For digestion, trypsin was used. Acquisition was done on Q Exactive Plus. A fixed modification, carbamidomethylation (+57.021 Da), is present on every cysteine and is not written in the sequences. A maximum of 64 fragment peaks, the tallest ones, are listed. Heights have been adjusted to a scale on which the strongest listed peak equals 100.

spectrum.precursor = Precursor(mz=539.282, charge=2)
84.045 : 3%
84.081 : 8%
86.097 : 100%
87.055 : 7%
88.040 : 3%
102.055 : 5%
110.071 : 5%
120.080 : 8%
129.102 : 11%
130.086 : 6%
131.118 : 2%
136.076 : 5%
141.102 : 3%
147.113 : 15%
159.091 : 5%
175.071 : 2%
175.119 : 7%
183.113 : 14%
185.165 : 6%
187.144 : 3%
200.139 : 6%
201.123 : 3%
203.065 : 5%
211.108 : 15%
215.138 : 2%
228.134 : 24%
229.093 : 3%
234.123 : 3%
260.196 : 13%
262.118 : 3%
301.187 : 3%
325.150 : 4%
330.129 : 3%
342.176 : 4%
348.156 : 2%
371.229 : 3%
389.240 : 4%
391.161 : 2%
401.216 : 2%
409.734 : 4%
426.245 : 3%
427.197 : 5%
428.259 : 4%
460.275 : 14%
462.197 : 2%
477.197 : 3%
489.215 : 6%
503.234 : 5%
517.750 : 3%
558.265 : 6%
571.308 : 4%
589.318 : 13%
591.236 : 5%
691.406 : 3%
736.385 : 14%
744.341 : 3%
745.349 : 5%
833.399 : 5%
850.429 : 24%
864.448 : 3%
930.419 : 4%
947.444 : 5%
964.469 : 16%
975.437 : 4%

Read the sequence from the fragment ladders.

Given a precursor m/z of 539.282 and a charge of 2+, the neutral mass equals 1076.549 Da.

y ladder, read from the C-terminal end, beginning with water plus a proton (19.018):
y1 147.113: +128.095 = K
y2 260.196: +113.083 = L/I
y3 389.240: +129.044 = E
y4 460.275: +71.035 = A
y5 589.318: +129.043 = E
y6 736.385: +147.067 = F
y7 850.429: +114.044 = N
y8 964.469: +114.040 = N
Final y -> MH+: 113.09 = L/I

b ions in order from the N-terminus, measured from a proton (1.007):
b2 228.134: +227.127 = possibly A + R, or L/I + N, or Q + V
b3 342.176: +114.042 = N

Matched peptide: LNNFEAEIK. Calculated mass: 1076.550 Da. The steps do not tell L from I, so the letters chosen there are not shown by the ladders.

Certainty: 99%
Labelled peaks:
147.113  y1
260.196  y2
389.240  y3
460.275  y4
589.318  y5
736.385  y6
850.429  y7
964.469  y8
228.134  b2
342.176  b3
129.102  y1-H2O
130.086  y1-NH3
371.229  y3-H2O
571.308  y5-H2O
833.399  y7-NH3
947.444  y8-NH3
211.108  b2-NH3
325.150  b3-NH3
200.139  a2
229.093  int. NN
234.123  int. NF-CO
262.118  int. NF
330.129  int. EAE
348.156  int. FEA
391.161  int. NFE
462.197  int. NFEA
477.197  int. FEAE
84.045  imm. E-H2O
84.081  imm. K-NH3
86.097  imm. L/I
87.055  imm. N
102.055  imm. E
120.080  imm. F